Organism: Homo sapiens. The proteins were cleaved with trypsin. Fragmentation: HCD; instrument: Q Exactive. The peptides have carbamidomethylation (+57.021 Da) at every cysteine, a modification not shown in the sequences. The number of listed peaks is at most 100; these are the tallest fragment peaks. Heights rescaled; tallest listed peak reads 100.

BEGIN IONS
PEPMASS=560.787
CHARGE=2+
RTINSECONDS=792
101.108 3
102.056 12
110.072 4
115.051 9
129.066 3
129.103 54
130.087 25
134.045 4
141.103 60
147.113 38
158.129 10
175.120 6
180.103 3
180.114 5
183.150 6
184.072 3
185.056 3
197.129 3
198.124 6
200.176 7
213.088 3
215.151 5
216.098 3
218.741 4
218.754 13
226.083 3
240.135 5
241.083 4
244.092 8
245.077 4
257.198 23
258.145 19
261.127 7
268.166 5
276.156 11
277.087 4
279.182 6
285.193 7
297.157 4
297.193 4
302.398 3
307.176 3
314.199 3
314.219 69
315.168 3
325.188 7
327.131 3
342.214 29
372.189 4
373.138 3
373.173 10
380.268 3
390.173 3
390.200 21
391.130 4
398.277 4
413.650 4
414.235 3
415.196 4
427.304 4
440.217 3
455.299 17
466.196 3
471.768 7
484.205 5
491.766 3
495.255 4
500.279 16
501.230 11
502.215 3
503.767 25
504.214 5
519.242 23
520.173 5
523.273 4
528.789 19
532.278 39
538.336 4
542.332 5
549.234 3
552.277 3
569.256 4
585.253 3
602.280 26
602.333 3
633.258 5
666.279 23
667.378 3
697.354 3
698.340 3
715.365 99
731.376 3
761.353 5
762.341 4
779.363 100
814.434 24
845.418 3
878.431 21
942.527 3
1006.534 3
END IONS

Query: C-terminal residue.
Residue: lysine (K).

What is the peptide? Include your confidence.
K[GG]VLM[Oxidation]ENEK (confidence 99%)

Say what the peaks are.
ion	m/z
K immonium	101.11
E immonium	102.06
y1-H2O	129.10
y1-NH3	130.09
y1	147.11
a1	215.15
EN-CO internal	216.10
EN-H2O internal	226.08
EN internal	244.09
y2-H2O	258.15
LM[Oxidation] internal	261.13
y2	276.16
M[Oxidation]E internal	277.09
a2	314.22
b2-NH3	325.19
b2	342.21
y3-H2O	372.19
ENE internal	373.14
y3-NH3	373.17
LM[Oxidation]E internal	390.17
y3	390.20
M[Oxidation]EN internal	391.13
a3	427.30
b3	455.30
y4-H2O	501.23
y4-NH3	502.22
LM[Oxidation]EN internal	504.21
y4	519.24
M[Oxidation]ENE internal	520.17
precursor-CH4SO²⁺	528.79
b4-CH4SO	538.34
precursor-NH3²⁺	552.28
y5-CH4SO	602.28
b4	602.33
y5	666.28
b5-CH4SO	667.38
y6-CH4SO	715.37
b5	731.38
y6-H2O	761.35
y6-NH3	762.34
y6	779.36
y7-CH4SO	814.43
b6	845.42
y7	878.43

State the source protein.
Cyclin-dependent kinase 9 (CDK9, P50750), residues 49 to 56.

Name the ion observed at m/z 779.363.
Peak at m/z 779.363, assigned y6: the last 6 residues (LMENEK), charge 1+.

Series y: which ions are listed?
y1, y2, y3, y4, y5, y6 and y7.